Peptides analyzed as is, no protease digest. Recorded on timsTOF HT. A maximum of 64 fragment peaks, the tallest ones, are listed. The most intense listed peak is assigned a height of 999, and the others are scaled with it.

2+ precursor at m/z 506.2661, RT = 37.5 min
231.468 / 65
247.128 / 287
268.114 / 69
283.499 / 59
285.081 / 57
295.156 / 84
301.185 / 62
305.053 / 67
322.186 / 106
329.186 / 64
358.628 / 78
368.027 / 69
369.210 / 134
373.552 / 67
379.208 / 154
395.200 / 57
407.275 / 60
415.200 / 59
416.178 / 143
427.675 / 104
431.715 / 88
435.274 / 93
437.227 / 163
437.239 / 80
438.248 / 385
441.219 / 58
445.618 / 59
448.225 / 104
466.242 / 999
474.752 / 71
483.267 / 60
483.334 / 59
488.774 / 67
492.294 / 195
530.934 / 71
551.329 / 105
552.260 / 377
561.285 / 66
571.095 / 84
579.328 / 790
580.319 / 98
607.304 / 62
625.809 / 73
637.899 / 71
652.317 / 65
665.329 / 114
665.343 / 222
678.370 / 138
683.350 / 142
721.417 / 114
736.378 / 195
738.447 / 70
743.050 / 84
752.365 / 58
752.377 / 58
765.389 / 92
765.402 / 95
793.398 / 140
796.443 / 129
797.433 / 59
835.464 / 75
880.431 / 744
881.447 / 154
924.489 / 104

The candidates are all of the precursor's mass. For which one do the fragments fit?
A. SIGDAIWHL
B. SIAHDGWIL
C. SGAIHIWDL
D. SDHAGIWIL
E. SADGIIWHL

The answer is C. Tally of matched b and y ions: 2 for A, 2 for B, 9 for C, 2 for D and 2 for E.

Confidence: confident, 99%
What each peak is: {"b5": 466.242, "b6": 579.328, "b8": 880.431, "a5": 438.248, "internal HIWD": 552.260, "y2": 247.128, "y5-H2O": 665.343, "internal HIW": 437.227, "internal GAIH": 379.208, "y5": 683.350, "y6": 796.443, "internal AIH": 322.186, "a6": 551.329, "b5-H2O": 448.225, "y8": 924.489, "b7": 765.402, "internal AIHI": 435.274, "b8-H2O++": 431.715, "b4": 329.186, "a4": 301.185, "y3-H2O": 415.200}